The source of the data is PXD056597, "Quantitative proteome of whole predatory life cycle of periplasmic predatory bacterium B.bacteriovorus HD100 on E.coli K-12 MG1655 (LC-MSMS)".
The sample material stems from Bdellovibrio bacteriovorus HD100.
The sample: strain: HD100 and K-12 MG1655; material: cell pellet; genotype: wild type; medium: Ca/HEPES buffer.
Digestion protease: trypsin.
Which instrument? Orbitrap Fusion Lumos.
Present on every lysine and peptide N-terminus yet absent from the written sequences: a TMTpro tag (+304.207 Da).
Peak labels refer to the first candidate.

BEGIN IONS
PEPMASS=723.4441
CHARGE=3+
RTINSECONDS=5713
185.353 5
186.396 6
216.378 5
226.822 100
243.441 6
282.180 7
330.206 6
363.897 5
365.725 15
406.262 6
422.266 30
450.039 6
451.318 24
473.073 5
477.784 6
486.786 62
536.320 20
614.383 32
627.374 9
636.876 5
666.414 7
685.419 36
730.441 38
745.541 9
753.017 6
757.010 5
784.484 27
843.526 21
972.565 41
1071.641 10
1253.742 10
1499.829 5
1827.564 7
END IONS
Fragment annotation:
y(1): 451.32
y(2): 614.38
y(3): 685.42
y(4): 784.48
b(5): 730.44
b(6): 843.53
b(7): 972.57
b(8): 1071.64
b(10)-H2O: 1253.74
int. PAL: 282.18
Possible peptides: {"LSGPALEVLSIVAYK": "99%"}
Modified residues: only the fixed ones | Source protein: SMC-Scp complex subunit ScpB (Bd1977, Q6MLN0) | Position in protein: 186-200 | Order not shown by the fragments: L1-A5, L9-I11